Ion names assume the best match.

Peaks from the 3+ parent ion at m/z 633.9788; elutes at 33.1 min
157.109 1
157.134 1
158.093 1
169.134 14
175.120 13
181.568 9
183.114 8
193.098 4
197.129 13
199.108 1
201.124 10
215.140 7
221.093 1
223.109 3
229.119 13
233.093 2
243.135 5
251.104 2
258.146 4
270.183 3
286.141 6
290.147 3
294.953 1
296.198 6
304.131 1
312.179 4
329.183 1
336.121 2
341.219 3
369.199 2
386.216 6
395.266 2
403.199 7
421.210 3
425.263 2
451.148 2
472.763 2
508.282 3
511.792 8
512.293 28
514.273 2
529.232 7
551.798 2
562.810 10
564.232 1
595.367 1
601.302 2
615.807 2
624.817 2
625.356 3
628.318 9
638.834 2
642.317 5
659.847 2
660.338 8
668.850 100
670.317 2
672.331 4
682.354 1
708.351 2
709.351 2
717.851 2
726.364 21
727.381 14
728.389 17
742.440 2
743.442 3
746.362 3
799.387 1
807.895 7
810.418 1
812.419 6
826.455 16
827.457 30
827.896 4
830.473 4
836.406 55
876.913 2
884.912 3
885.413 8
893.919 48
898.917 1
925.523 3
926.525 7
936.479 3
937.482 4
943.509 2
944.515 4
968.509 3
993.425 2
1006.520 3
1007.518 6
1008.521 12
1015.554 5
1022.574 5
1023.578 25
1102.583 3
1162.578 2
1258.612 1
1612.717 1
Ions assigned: 175.120 (y1) | 312.179 (y2) | 369.199 (y3) | 529.232 (y4) | 642.317 (y5) | 812.419 (y6) | 968.509 (y8) | 562.810 (y9²⁺) | 668.850 (y11²⁺) | 726.364 (y12²⁺) | 807.895 (y13²⁺) | 836.406 (y14²⁺) | 893.919 (y15²⁺) | 229.119 (b2) | 286.141 (b3) | 564.232 (b5) | 1258.612 (b11) | 157.109 (y1-H2O) | 158.093 (y1-NH3) | 659.847 (y11-H2O²⁺) | 660.338 (y11-NH3²⁺) | 717.851 (y12-NH3²⁺) | 799.387 (y13-NH3²⁺) | 827.896 (y14-NH3²⁺) | 884.912 (y15-H2O²⁺) | 885.413 (y15-NH3²⁺) | 201.124 (a2) | 258.146 (a3) | 193.098 (internal GY-CO) | 221.093 (internal GY) | 270.183 (internal VK[Acetyl]) | 336.121 (internal DGY) | 451.148 (internal DGYD)
ID: LDGYDPDRGVK[Acetyl]IC[Carbamidomethyl]GHR, probability 0.99
Calculated monoisotopic mass: 1898.9057 Da; Mass error: +4.6 ppm; Cleavages seen: 13 of 15; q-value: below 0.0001; Protein: Serine--tRNA ligase, cytoplasmic (SES1, P07284); Protein's organism: Saccharomyces cerevisiae; Precursor neutral mass: 1898.915 Da
Likely interfering peptide: LEPVVVNQPNR [z=2] - 243.135 (b2) | 386.216 (y3) | 514.273 (y4) | 628.318 (y5) | 727.381 (y6) | 826.455 (y7) | 925.523 (y8) | 1022.574 (y9)

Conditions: Sampled organism(s): Saccharomyces cerevisiae. The study measures how much alanine is wrongly incorporated into yeast proteins when cells express one of 57 alanine tRNAs with altered anticodons. Each strain carries a single-copy plasmid with one tRNA variant under doxycycline induction, and the proteome is analysed by LC-MS/MS to detect substitutions of the codon-specified amino acid by alanine. Recorded for this sample: material: cells; medium: medium lacking leucine and uracil. The peptides come from proteins digested with trypsin. Data were collected with HCD fragmentation on Orbitrap Eclipse.